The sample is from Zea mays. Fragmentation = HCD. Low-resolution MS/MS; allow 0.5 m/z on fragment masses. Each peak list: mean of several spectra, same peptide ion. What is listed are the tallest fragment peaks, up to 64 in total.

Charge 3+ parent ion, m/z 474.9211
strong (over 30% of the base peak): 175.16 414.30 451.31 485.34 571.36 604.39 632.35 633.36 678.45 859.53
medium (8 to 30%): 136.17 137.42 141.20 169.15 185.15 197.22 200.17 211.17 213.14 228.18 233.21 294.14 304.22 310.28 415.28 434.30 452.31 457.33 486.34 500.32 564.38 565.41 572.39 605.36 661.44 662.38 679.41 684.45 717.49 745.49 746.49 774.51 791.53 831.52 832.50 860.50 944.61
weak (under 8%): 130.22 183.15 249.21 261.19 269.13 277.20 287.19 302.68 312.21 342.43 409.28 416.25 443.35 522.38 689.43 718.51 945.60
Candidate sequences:
1. ARADAFLNIFER (confidence 99%)
Modifications: none
Elemental formula: C64H99N19O18
Monoisotopic mass: 1421.7415 Da
Ion assignments: 175.16 [y(1)], 200.17 [a(2)], 211.17 [b(2)-NH3], 228.18 [b(2)], 287.19 [y(2)-NH3], 304.22 [y(2)], 414.30 [b(4)], 415.28 [b(4) isotope], 434.30 [y(3)-NH3], 451.31 [y(3)], 452.31 [y(3) isotope], 457.33 [a(5)], 485.34 [b(5)], 486.34 [b(5) isotope], 564.38 [y(4)], 565.41 [y(4) isotope], 632.35 [b(6)], 633.36 [b(6) isotope], 661.44 [y(5)-NH3], 662.38 [y(5)-NH3 isotope], 678.45 [y(5)], 679.41 [y(5) isotope], 745.49 [b(7)], 746.49 [b(7) isotope], 774.51 [y(6)-NH3], 791.53 [y(6)], 859.53 [b(8)], 860.50 [b(8) isotope]